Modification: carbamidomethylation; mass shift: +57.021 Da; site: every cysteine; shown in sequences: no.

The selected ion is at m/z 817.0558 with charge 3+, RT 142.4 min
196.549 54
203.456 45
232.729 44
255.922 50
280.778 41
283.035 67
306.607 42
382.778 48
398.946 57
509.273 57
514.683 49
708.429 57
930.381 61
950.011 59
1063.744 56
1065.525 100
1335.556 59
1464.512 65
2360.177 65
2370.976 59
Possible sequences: {"GGHFAAMEEPLLMAEDIQNFTK": "weak, 60%"}
Observed mass: 2448.146 Da
Marked peaks: y9 1065.525, b9 930.381, y4 509.273

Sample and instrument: The sample was obtained from Sparus aurata. Sample conditions: material: liver; trial: overcrowding; time: 54 days. Protein cleavage by trypsin. These spectra were measured on Q Exactive.